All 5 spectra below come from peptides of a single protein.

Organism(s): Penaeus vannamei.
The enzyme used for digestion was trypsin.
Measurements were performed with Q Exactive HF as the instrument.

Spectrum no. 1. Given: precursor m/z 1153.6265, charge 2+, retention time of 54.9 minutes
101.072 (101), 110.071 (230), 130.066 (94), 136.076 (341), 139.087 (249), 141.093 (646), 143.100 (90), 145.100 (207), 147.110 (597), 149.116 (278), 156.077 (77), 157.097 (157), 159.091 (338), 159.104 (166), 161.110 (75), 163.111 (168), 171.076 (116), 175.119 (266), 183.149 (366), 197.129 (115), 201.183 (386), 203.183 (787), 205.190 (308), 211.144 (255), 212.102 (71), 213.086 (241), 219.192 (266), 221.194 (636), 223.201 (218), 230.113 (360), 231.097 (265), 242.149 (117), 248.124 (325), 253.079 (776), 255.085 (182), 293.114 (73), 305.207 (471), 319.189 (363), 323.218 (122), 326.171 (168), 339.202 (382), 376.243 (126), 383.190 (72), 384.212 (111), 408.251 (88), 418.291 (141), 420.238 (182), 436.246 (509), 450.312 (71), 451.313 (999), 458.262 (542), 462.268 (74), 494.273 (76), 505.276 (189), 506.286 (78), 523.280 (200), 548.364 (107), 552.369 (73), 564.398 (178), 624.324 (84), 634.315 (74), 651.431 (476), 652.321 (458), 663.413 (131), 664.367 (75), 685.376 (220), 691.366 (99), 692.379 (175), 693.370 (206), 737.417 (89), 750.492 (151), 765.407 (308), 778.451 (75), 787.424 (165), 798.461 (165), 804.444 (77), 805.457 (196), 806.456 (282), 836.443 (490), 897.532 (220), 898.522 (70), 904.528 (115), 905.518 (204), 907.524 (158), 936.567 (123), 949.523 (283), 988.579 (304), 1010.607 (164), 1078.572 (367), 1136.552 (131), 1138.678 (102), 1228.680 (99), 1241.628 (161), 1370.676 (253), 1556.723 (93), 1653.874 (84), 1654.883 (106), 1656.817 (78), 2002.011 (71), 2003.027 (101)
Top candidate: (+304.21)-MSELALEYEWVSIK(+304.21)
Match confidence: 99%
Other contenders: none in contention
Ions assigned: 451.313 -> y1 +K(+304.21), 564.398 -> y2 +I, 651.431 -> y3 +S, 750.492 -> y4 +V, 936.567 -> y5 +W, 1228.680 -> y7 +YE, 436.246 -> b1 +(+304.21)-M, 523.280 -> b2 +S, 652.321 -> b3 +E, 765.407 -> b4 +L, 836.443 -> b5 +A, 949.523 -> b6 +L, 1078.572 -> b7 +E, 1241.628 -> b8 +Y, 1370.676 -> b9 +E, 1556.723 -> b10 +W, 505.276 -> b2-H2O, 634.315 -> b3-H2O, 408.251 -> a1, 624.324 -> a3, 136.076 -> immonium Y, 159.091 -> immonium W

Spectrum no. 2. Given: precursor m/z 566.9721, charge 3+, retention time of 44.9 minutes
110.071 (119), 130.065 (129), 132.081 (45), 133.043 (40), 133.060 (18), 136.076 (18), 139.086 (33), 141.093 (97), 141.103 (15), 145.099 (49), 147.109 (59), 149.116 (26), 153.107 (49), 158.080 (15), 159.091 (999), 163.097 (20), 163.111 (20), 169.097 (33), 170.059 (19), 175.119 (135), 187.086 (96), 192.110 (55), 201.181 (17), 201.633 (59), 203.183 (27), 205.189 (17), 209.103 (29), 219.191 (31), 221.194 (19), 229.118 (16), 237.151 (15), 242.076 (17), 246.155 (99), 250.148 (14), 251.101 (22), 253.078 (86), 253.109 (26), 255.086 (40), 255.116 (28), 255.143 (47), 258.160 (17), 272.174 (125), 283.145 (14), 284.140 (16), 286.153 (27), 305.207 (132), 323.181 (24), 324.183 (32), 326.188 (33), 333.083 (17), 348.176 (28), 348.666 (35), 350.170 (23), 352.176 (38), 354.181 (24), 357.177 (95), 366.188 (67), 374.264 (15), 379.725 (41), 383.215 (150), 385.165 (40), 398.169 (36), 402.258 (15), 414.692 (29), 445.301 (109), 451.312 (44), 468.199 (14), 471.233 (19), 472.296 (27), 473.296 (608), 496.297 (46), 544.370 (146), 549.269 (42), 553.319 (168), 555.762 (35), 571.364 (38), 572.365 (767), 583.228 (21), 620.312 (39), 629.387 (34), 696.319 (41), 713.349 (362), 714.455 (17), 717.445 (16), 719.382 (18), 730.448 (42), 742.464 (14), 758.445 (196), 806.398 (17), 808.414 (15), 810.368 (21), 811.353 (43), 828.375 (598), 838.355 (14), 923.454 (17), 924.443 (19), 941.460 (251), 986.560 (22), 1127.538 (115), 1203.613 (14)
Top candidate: (+304.21)-PAVWIDC(+57.02)GIHAR
Match confidence: 99%
Other contenders: none in contention
Ions assigned: 175.119 -> y1 +R, 246.155 -> y2 +A, 383.215 -> y3 +H, 192.110 -> y3^2+, 496.297 -> y4 +I, 553.319 -> y5 +G, 713.349 -> y6 +C(+57.02), 357.177 -> y6^2+, 828.375 -> y7 +D, 414.692 -> y7^2+, 941.460 -> y8 +I, 471.233 -> y8^2+, 1127.538 -> y9 +W, 473.296 -> b2 +(+304.21)-PA, 572.365 -> b3 +V, 758.445 -> b4 +W, 986.560 -> b6 +ID, 1203.613 -> b8 +C(+57.02)G, 366.188 -> y3-NH3, 696.319 -> y6-NH3, 348.666 -> y6-NH3^2+, 810.368 -> y7-H2O, 811.353 -> y7-NH3, 923.454 -> y8-H2O, 555.762 -> y9-NH3^2+, 445.301 -> a2, 544.370 -> a3, 730.448 -> a4, 209.103 -> int HA, 229.118 -> int ID, 258.160 -> int VW-CO, 286.153 -> int VW, 333.083 -> int DC(+57.02)G, 468.199 -> int C(+57.02)GIH, 110.071 -> immonium H, 133.043 -> immonium C(cam), 159.091 -> immonium W

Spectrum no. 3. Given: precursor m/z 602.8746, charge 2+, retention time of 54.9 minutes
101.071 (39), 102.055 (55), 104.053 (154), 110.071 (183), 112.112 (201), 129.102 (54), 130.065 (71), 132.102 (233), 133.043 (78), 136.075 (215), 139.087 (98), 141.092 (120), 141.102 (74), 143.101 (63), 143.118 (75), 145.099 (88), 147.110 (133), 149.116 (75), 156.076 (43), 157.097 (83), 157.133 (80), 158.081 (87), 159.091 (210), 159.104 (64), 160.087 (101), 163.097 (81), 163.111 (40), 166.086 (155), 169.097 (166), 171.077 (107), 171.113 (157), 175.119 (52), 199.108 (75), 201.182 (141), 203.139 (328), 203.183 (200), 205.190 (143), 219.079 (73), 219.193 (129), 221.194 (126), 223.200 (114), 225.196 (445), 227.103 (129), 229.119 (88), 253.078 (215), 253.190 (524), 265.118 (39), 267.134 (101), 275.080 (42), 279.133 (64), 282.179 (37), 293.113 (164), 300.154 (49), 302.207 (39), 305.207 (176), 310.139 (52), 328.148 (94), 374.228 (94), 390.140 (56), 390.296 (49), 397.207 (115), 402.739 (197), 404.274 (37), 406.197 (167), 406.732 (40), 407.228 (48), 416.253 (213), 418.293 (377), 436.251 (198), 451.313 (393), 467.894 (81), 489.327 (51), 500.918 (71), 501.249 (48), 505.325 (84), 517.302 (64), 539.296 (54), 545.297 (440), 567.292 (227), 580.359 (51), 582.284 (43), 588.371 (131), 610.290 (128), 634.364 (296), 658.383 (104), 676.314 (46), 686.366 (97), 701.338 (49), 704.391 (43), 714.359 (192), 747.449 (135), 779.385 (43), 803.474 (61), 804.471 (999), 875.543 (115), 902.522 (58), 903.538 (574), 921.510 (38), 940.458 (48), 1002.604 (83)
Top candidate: (+304.21)-ISEIGVVAL
Match confidence: 99%
Other contenders: none in contention
Ions assigned: 132.102 -> y1 +L, 203.139 -> y2 +A, 302.207 -> y3 +V, 418.293 -> b1 +(+304.21)-I, 505.325 -> b2 +S, 634.364 -> b3 +E, 747.449 -> b4 +I, 804.471 -> b5 +G, 903.538 -> b6 +V, 1002.604 -> b7 +V, 390.296 -> a1, 875.543 -> a6, 300.154 -> int EIG, 102.055 -> immonium E

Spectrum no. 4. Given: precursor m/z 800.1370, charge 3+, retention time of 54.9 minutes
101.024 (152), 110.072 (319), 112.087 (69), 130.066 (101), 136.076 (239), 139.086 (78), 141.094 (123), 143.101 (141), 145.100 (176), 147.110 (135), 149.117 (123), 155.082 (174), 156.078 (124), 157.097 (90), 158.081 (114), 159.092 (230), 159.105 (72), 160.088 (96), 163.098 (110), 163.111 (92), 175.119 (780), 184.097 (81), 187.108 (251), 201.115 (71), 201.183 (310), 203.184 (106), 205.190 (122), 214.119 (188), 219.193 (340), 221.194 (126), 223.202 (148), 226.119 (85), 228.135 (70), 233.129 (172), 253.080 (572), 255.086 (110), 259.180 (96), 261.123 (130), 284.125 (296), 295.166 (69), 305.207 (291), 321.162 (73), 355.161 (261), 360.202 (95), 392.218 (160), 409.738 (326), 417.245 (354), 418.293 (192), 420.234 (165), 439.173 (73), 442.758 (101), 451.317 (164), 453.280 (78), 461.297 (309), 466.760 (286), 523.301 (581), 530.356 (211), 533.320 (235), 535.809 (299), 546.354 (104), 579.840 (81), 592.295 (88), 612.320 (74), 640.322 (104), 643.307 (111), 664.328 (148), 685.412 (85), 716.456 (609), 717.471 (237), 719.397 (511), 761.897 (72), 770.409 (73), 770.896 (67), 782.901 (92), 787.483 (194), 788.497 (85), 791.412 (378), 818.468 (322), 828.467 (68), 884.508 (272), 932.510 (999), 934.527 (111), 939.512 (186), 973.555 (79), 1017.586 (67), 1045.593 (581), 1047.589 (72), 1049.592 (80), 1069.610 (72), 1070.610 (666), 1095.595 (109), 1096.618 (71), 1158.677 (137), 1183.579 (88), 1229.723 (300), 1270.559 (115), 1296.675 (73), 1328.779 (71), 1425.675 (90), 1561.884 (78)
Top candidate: (+304.21)-DLWVNILAVPGEAPK(+304.21)PA
Match confidence: 99%
Other contenders: none in contention
Ions assigned: 187.108 -> y2 +PA, 716.456 -> y4 +PK(+304.21), 787.483 -> y5 +A, 973.555 -> y7 +GE, 1070.610 -> y8 +P, 535.809 -> y8^2+, 420.234 -> b1 +(+304.21)-D, 533.320 -> b2 +L, 719.397 -> b3 +W, 818.468 -> b4 +V, 932.510 -> b5 +N, 1045.593 -> b6 +I, 1158.677 -> b7 +L, 1229.723 -> b8 +A, 1328.779 -> b9 +V, 284.125 -> int PGE, 355.161 -> int PGEA, 884.508 -> int PGEAPK(+304.21), 159.092 -> immonium W

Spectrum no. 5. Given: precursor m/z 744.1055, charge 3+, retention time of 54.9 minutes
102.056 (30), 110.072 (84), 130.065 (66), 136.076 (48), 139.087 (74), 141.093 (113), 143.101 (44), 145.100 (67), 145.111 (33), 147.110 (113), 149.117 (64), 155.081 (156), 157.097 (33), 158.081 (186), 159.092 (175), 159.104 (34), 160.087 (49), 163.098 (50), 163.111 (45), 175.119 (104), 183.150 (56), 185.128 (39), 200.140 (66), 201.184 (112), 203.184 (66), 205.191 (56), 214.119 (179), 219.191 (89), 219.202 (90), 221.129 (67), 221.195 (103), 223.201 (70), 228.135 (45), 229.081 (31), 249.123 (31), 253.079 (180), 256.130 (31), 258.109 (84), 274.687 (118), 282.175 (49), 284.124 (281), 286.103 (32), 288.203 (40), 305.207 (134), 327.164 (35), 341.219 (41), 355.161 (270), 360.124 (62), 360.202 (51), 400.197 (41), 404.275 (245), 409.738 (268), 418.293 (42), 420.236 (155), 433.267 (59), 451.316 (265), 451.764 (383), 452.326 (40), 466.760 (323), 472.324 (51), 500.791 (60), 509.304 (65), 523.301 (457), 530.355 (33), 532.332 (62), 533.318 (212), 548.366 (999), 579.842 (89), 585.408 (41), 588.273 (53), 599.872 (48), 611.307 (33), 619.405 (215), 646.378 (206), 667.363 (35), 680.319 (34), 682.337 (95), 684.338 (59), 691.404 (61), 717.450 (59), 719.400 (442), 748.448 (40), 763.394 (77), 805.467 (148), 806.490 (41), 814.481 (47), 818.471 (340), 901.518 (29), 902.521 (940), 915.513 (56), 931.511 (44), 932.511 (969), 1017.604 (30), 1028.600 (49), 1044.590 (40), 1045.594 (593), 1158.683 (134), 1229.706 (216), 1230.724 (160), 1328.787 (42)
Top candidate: (+304.21)-DLWVNILAVPGEAPK(+304.21)
Match confidence: 99%
Other contenders: none in contention
Ions assigned: 451.316 -> y1 +K(+304.21), 548.366 -> y2 +P, 274.687 -> y2^2+, 619.405 -> y3 +A, 748.448 -> y4 +E, 805.467 -> y5 +G, 902.521 -> y6 +P, 451.764 -> y6^2+, 420.236 -> b1 +(+304.21)-D, 533.318 -> b2 +L, 719.400 -> b3 +W, 818.471 -> b4 +V, 932.511 -> b5 +N, 1045.594 -> b6 +I, 1158.683 -> b7 +L, 1229.706 -> b8 +A, 1328.787 -> b9 +V, 530.355 -> y2-H2O, 691.404 -> a3, 1017.604 -> a6, 155.081 -> int PG, 185.128 -> int LA, 200.140 -> int NI-CO, 214.119 -> int VN, 228.135 -> int NI, 258.109 -> int GEA, 284.124 -> int PGE, 341.219 -> int NIL, 355.161 -> int PGEA, 400.197 -> int WVN, 102.056 -> immonium E, 159.092 -> immonium W

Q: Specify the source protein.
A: Putative carboxypeptidase A1-like (C7M84_005109, A0A3R7QEK8).

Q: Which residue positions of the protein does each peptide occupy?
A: MSELALEYEWVSIK (237-250), DLWVNILAVPGEAPK (260-274), DLWVNILAVPGEAPKPA (260-276), PAVWIDCGIHAR (275-286), ISEIGVVAL (359-367).

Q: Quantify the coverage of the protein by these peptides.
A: Residue count: 50 covered of 441 total (11%).